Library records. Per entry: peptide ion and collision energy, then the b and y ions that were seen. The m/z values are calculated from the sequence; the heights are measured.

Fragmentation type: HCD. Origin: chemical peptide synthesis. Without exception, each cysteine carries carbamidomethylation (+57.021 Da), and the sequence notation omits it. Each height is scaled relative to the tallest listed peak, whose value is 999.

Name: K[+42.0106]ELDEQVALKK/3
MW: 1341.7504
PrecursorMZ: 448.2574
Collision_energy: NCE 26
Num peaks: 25
147.113 120 y1
230.168 80 y4²⁺
275.208 190 y2
279.702 90 y5²⁺
300.155 300 b2
329.158 70 b5²⁺
343.732 40 y6²⁺
388.292 220 y3
393.187 80 b6²⁺
408.253 60 y7²⁺
413.239 200 b3
442.722 40 b7²⁺
459.329 999 y4
465.766 90 y8²⁺
522.308 380 y9²⁺
528.266 430 b4
558.397 549 y5
586.830 150 y10²⁺
657.309 300 b5
686.456 60 y6
785.368 350 b6
815.499 40 y7
884.436 20 b7
930.525 50 y8
955.473 20 b8

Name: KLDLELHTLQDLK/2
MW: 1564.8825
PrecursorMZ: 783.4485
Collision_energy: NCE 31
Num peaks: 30
147.113 304 y1
242.186 217 b2
260.197 825 y2
357.213 261 b3
375.224 217 y3
470.297 130 b4
475.769 87 b8²⁺
503.282 174 y4
596.340 87 b10²⁺
599.340 217 b5
605.346 87 y10²⁺
616.366 217 y5
653.854 999 b11²⁺
662.859 304 y11²⁺
710.396 261 b12²⁺
712.424 217 b6
717.414 391 y6
719.401 304 y12²⁺
849.483 261 b7
854.473 608 y7
950.531 217 b8
967.557 391 y8
1063.615 174 b9
1096.600 261 y9
1191.673 130 b10
1209.684 217 y10
1306.700 434 b11
1324.711 304 y11
1419.784 130 b12
1437.795 130 y12

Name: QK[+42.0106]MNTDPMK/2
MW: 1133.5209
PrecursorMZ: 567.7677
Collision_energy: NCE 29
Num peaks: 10
147.113 280 y1
278.153 120 y2
299.171 160 b2
375.206 999 y3
430.212 20 b3
490.233 80 y4
591.281 140 y5
705.324 370 y6
760.329 30 b6
836.364 699 y7

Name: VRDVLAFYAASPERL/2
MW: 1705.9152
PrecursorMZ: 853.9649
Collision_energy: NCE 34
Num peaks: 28
132.102 36 y1
256.177 416 b2
288.203 642 y2
371.204 749 b3
372.206 48 y7²⁺
470.272 143 b4
482.766 107 b8²⁺
514.298 321 y4
518.285 95 b9²⁺
583.356 178 b5
601.330 285 y5
654.393 250 b6
672.367 214 y6
743.405 333 y7
788.418 547 b14²⁺
801.462 452 b7
804.431 190 y14²⁺
906.468 500 y8
964.525 274 b8
1035.562 345 b9
1053.536 619 y9
1106.599 452 b10
1124.573 999 y10
1193.631 678 b11
1237.658 595 y11
1336.726 523 y12
1419.727 309 b13
1451.753 749 y13

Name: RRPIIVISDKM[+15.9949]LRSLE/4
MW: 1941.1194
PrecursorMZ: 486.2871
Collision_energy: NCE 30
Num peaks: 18
148.060 325 y1
261.145 25 y2
368.253 150 b6²⁺
382.702 25 y6²⁺
424.795 150 b7²⁺
442.596 50 b11³⁺
446.750 150 y7²⁺
468.311 150 b8²⁺
480.290 25 b12³⁺
504.278 125 y4
525.825 999 b9²⁺
532.324 50 b13³⁺
561.335 75 b14³⁺
589.872 375 b10²⁺
599.029 200 b15³⁺
617.362 275 y5
710.397 25 y12²⁺
764.397 175 y6

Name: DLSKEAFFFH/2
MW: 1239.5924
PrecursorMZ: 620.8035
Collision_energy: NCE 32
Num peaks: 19
156.077 999 y1
229.118 160 b2
303.145 320 y2
316.150 50 b3
444.245 20 b4
450.214 130 y3
463.232 110 y7²⁺
506.748 200 y8²⁺
563.290 90 y9²⁺
573.288 80 b5
597.282 100 y4
644.325 50 b6
668.319 150 y5
791.393 70 b7
797.362 210 y6
925.457 60 y7
938.462 50 b8
1012.489 120 y8
1085.530 40 b9

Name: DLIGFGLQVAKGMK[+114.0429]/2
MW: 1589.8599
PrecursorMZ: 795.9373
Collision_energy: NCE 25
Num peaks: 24
229.118 370 b2
261.156 949 y1
342.202 180 b3
392.196 120 y2
399.224 350 b4
449.218 340 y3
577.313 370 y4
596.829 170 y10²⁺
603.314 230 b6
625.340 480 y11²⁺
648.350 440 y5
681.882 629 y12²⁺
716.398 360 b7
738.424 120 y13²⁺
747.418 450 y6
875.477 589 y7
943.525 200 b9
988.561 270 y8
1014.562 130 b10
1045.582 999 y9
1192.651 150 y10
1199.678 170 b12
1249.672 789 y11
1330.719 669 b13

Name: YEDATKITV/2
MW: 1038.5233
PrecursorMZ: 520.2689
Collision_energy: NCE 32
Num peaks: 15
118.086 265 y1
219.134 566 y2
293.113 999 b2
332.218 48 y3
408.140 409 b3
460.313 289 y4
479.177 96 b4
561.361 325 y5
580.225 132 b5
632.398 229 y6
708.320 84 b6
747.425 855 y7
821.404 241 b7
876.467 289 y8
922.452 96 b8

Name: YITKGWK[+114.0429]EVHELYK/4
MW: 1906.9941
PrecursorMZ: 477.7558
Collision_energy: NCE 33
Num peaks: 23
147.113 509 y1
277.155 150 b2
310.176 410 y2
345.184 200 y5²⁺
394.719 140 y6²⁺
423.260 210 y3
510.940 310 y11³⁺
544.623 659 y12³⁺
552.303 330 y4
563.319 30 b5
580.309 390 y8²⁺
582.318 190 y13³⁺
673.349 290 y9²⁺
678.857 40 b10²⁺
689.362 450 y5
701.859 999 y10²⁺
743.378 200 b11²⁺
765.907 310 y11²⁺
788.430 260 y6
816.431 270 y12²⁺
917.473 300 y7
1159.611 140 y8
1402.711 30 y10

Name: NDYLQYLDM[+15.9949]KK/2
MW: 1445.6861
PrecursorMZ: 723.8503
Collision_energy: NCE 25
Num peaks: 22
147.113 90 y1
230.077 390 b2
275.208 50 y2
393.140 999 b3
422.243 210 y3
471.242 40 y7²⁺
506.225 270 b4
527.784 70 y8²⁺
537.270 250 y4
609.315 629 y9²⁺
634.283 110 b5
650.354 280 y5
666.829 180 y10²⁺
797.346 120 b6
813.417 569 y6
910.430 40 b7
941.476 549 y7
1025.457 70 b8
1054.560 440 y8
1172.493 10 b9
1217.623 130 y9
1300.588 20 b10

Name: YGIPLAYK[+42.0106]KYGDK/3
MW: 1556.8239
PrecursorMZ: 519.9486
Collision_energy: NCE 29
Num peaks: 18
147.113 20 y1
221.092 110 b2
319.161 20 y3
334.176 30 b3
472.248 20 y7²⁺
482.225 30 y4
507.766 60 y8²⁺
564.308 80 y9²⁺
610.320 30 y5
612.835 999 y10²⁺
615.350 20 b6
669.377 50 y11²⁺
697.888 110 y12²⁺
780.425 30 y6
943.488 70 y7
1014.525 140 y8
1127.609 30 y9
1224.662 20 y10

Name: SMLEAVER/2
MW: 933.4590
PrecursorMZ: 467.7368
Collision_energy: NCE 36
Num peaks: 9
175.119 380 y1
219.080 390 b2
304.162 80 y2
332.164 40 b3
403.230 110 y3
474.267 749 y4
603.310 789 y5
716.394 999 y6
847.434 30 y7